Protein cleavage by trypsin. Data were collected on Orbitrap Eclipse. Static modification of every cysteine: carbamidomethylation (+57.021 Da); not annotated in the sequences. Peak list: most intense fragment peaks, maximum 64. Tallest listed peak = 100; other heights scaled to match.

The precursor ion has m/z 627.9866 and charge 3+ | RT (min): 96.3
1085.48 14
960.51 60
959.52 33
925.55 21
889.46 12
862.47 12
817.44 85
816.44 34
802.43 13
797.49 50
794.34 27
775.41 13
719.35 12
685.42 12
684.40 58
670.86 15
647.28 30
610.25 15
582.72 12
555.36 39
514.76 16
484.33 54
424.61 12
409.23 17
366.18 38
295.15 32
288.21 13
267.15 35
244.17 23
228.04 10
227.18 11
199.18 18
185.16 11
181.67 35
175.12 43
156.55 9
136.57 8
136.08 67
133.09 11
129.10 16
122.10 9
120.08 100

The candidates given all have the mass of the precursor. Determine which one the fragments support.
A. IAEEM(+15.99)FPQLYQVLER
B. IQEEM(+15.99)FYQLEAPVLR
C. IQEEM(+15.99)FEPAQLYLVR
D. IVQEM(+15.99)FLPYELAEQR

Final answer: B, IQEEM(+15.99)FYQLEAPVLR. Match counts for b and y ions: 1 for A, 10 for B, 3 for C and 1 for D.

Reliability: near certain
Annotation: Imm-F 120.08; Imm-Y 136.08; y6 684.40; y4 484.33; y7 797.49; y1 175.12; y5 555.36; b5 647.28; b6 794.34; y8 925.55; b8 1085.48; y2 288.21